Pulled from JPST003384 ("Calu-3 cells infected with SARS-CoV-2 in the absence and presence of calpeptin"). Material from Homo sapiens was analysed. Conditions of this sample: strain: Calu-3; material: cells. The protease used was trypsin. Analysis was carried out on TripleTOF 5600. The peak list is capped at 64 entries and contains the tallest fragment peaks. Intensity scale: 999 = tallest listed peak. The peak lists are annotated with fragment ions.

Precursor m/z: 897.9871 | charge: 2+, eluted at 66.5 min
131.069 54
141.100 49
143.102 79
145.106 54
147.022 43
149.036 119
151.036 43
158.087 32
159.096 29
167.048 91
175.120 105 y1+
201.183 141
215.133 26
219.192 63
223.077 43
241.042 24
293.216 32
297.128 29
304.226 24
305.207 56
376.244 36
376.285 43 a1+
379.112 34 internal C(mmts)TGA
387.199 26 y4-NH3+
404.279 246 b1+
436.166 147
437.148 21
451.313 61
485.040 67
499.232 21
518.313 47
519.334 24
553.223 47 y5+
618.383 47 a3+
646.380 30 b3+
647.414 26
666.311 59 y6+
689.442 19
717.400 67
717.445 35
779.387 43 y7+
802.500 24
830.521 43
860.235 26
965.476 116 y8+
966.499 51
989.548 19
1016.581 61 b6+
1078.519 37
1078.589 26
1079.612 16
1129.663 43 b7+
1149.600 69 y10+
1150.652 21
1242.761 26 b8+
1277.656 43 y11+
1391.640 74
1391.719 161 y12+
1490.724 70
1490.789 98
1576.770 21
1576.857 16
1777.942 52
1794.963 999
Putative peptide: (itraq8)-VNQAIWLLC(mmts)TGAR
Chance of being right: 99%
Molecular formula: C72[13C]7H131N22[15N]O20S2 | Calculated monoisotopic mass: 1793.9587 Da | Error: +0.5 ppm | Intensity explained: 27% | Source protein: Small ribosomal subunit protein uS7 (RPS5, P46782) | Observed mass: 1793.960 Da | Residues the ladder does not order: A4-I5, C9-A12